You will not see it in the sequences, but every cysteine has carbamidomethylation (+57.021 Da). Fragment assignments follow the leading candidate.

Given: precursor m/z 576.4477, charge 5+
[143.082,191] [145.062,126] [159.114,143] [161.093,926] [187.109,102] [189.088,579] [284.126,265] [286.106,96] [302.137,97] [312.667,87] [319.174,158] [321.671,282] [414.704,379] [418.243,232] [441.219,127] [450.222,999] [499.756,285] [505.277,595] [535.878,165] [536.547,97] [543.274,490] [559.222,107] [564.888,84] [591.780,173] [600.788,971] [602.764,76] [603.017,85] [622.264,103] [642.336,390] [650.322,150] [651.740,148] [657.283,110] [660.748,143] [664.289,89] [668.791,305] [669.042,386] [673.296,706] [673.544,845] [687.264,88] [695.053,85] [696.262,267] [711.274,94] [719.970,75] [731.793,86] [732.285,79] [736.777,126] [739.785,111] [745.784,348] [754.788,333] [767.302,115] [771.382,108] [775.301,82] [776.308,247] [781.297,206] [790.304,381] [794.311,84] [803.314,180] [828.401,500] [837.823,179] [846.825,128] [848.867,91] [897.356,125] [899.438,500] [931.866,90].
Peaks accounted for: {"319.174": "y3 +SGR", "418.243": "y4 +V", "505.277": "y5 +S", "642.336": "y6 +H", "321.671": "y6²⁺", "771.382": "y7 +E", "828.401": "y8 +G", "414.704": "y8²⁺", "899.438": "y9 +A", "450.222": "y9²⁺", "499.756": "y10²⁺ +V", "543.274": "y11²⁺ +S", "600.788": "y12²⁺ +D", "650.322": "y13²⁺ +V", "657.283": "y21³⁺", "189.088": "b2 +TS", "711.274": "b16²⁺", "754.788": "b17²⁺ +S", "790.304": "b18²⁺ +A", "897.356": "b20²⁺ +VD", "312.667": "y6-H2O²⁺", "441.219": "y9-H2O²⁺", "591.780": "y12-H2O²⁺", "745.784": "b17-H2O²⁺", "781.297": "b18-H2O²⁺", "931.866": "b21-H2O²⁺", "161.093": "a2", "145.062": "int GS", "159.114": "int SV-CO", "187.109": "int SV", "284.126": "int PAD", "302.137": "int VDS"}
Ranked matches:
1. TSPADHGGSVGSESGGSAVDSVAGEHSVSGR and a calcium ion in place of two protons (+37.947 Da), position not fixed by the fragments - 90%
Observed mass: 2877.202 Da

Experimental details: Enzyme used for proteolysis: trypsin. For these measurements the instrument was Orbitrap Exploris 480 and fragmentation was done by HCD.